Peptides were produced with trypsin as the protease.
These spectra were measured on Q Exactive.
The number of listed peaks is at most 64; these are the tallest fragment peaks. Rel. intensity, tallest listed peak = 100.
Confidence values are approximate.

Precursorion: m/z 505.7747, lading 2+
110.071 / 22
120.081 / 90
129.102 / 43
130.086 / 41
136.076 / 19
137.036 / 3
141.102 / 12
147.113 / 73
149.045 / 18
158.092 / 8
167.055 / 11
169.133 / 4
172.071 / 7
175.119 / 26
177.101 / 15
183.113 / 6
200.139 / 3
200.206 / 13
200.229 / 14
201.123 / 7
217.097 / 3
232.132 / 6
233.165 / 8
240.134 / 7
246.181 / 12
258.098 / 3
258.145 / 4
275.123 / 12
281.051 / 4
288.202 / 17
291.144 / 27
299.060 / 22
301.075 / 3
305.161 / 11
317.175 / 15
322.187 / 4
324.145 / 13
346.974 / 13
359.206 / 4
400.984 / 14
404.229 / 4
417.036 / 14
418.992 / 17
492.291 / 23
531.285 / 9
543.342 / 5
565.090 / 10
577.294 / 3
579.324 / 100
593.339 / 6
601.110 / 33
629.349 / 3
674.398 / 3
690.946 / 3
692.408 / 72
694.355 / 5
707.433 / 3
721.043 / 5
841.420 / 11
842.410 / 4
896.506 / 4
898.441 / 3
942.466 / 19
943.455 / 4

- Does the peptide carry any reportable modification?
  No reportable modification.

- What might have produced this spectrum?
  GGGFLSGLFR
Estimated confidence: near certain

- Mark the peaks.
  120.08 = imm. F | 158.09 = y1-NH3 | 172.07 = b3 | 175.12 = y1 | 240.13 = LSG-H2O internal | 258.15 = LSG internal | 305.16 = y2-NH3 | 322.19 = y2 | 492.29 = y4 | 579.32 = y5 | 674.40 = y6-H2O | 692.41 = y6

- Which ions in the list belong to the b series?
  b3.

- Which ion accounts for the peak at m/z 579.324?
  Identity of m/z 579.324: y5 - the last 5 residues (SGLFR), charge 1+.

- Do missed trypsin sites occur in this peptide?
  No.

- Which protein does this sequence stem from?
  Microtubule-associated protein futsch isoform X1 (LOC409051, A0A7M7L2Y3), residues 3650 to 3659.